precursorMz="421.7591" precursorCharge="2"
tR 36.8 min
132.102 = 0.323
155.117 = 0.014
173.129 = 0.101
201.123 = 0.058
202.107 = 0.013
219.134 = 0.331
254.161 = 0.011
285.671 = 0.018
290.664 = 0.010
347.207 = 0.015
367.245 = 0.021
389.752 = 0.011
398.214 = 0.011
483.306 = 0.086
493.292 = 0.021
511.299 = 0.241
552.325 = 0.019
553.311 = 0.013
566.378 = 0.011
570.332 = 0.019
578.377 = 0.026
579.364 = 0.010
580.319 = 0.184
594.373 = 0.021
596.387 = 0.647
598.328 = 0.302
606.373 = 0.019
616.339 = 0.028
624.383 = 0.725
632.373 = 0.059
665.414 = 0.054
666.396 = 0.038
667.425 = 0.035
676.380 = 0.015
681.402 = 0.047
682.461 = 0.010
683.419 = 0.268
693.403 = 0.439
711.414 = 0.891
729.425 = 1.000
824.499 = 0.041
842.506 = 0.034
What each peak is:
mz,ion
132.102,y1 +L
219.134,y2 +S
632.373,y6
729.425,y7 +P
367.245,b3 +IPR
511.299,b5 +GS
624.383,b6 +L
711.414,b7 +S
201.123,y2-H2O
493.292,b5-H2O
606.373,b6-H2O
693.403,b7-H2O
347.207,b7-H2O^2+
483.306,a5
596.387,a6
683.419,a7
842.506,p
254.161,internal PR
398.214,internal PRGS
598.328,internal PRGSLS
Leading candidate: IPRGSLSL [99%]
Mods: none
Theoretical neutral mass: 841.5022 Da
Precursor error: +1.8 ppm
Backbone bonds with an ion: 6 of 7
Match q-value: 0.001
Source protein: Transformation/transcription domain-associated protein (TRRAP, Q9Y4A5)
Precursor neutral mass: 841.504 Da

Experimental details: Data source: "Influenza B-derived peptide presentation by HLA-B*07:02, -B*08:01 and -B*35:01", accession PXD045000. The analysed material came from Homo sapiens. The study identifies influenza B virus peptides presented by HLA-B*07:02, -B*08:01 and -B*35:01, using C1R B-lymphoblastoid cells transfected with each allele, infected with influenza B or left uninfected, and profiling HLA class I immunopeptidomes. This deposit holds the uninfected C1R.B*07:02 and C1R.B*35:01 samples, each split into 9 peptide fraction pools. Sample details: strain: C1R.B*07:02; material: B-lymphoblastoid cells; genotype: transfected with HLA-B*07:02; treatment: uninfected; extract: HLA class I peptides immunopurified with W6/32 antibody; fraction: pool 6. The workflow contained no protease digestion step. The instrument used was Q Exactive.